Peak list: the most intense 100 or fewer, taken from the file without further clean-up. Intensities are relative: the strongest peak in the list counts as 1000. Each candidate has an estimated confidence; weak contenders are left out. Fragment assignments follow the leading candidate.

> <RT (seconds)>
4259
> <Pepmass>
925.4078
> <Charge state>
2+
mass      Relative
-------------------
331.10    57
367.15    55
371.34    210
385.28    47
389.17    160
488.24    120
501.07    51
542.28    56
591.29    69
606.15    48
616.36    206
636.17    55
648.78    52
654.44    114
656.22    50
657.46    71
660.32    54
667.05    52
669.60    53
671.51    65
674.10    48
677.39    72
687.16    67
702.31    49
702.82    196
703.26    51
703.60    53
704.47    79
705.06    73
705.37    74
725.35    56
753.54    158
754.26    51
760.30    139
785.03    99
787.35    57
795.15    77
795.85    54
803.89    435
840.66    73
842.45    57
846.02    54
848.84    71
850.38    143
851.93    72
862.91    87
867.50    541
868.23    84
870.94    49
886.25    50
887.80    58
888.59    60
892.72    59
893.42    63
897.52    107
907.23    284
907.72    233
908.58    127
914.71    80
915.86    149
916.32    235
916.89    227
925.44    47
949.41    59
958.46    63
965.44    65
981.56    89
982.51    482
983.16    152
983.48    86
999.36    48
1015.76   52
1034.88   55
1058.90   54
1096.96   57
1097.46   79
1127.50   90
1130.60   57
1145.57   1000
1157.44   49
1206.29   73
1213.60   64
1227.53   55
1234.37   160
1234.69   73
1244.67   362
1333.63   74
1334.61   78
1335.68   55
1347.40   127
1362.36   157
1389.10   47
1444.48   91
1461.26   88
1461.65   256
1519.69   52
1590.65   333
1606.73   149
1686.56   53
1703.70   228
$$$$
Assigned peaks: 331.10 -> b3; 389.17 -> y3; 488.24 -> y4; 606.15 -> b5; 616.36 -> y5; 702.82 -> y11(2+); 753.54 -> y6; 760.30 -> y12(2+); 803.89 -> y13(2+); 850.38 -> b7-H2O; 867.50 -> y7; 868.23 -> b7; 916.32 -> precursor-H2O(2+); 982.51 -> y8; 1097.46 -> b9; 1127.50 -> y9-H2O; 1145.57 -> y9; 1227.53 -> y10-NH3; 1234.37 -> b10; 1244.67 -> y10; 1444.48 -> b12-NH3; 1461.65 -> b12; 1519.69 -> y12; 1590.65 -> b13; 1606.73 -> y13; 1703.70 -> b14
Proposed sequence: GWSDC[Carbamidomethyl]VYDNHQVEIK, firm
Modifications: carbamidomethylation on C5; Elemental formula: C80H116N22O27S; Calculated mass: 1848.8101 Da; Backbone bonds with an ion: 13 of 14; From protein: Uncharacterized protein (AB1Y20_011375, A0AB34IPZ0); Protein's organism: Prymnesium parvum; Precursor neutral mass: 1848.801 Da

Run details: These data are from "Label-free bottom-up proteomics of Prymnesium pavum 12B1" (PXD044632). Species: Prymnesium parvum. Sample details: strain: 12B1; material: lyophilized cell pellet; extract: tryptic peptides (urea/SDS lysate). The protein sample was treated with trypsin for digestion. How were the spectra acquired? On Orbitrap Fusion, using CID. MS2 resolution: low (0.5 m/z tolerance).